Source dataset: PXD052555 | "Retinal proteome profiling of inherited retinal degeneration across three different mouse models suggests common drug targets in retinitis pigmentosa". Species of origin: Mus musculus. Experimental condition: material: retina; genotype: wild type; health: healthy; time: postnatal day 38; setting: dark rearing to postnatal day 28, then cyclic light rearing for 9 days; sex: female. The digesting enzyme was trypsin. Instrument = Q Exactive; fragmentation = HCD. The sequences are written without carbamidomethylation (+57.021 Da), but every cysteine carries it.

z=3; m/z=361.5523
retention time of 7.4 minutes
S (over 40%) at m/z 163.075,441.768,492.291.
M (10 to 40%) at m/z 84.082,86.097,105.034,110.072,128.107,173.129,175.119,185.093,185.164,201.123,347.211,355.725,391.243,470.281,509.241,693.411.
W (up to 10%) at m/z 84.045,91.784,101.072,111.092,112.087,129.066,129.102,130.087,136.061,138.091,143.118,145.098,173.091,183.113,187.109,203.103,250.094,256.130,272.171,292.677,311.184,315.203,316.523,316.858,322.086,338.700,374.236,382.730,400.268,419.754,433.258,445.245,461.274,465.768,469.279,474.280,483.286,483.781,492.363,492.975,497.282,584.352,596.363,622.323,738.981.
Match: VTTAPGRKPR [99%]
Modifications: none | Calculated monoisotopic mass: 1081.6356 Da | Intensity explained: 57% | Bond coverage: 7 of 9 | Observed mass: 1081.635 Da | Order not shown by the fragments: P5-R7
Assigned peaks: 84.082 is imm. K-17, 112.087 is imm. R-17, 145.098 is internal-TA-28, 173.091 is internal-TA, 173.129 is a2, 175.119 is y1, 183.113 is b2-18, 185.093 is internal-TT-18, 201.123 is b2, 203.103 is internal-TT, 272.171 is y2, 311.184 is internal-PGR, 347.211 is y6-17^2+, 355.725 is y6^2+, 382.730 is y7-17^2+, 391.243 is y7^2+, 400.268 is y3, 433.258 is y8-17^2+, 441.768 is y8^2+, 483.286 is y9-18^2+, 483.781 is y9-17^2+, 492.291 is y9^2+, 596.363 is y5-17, 693.411 is y6-17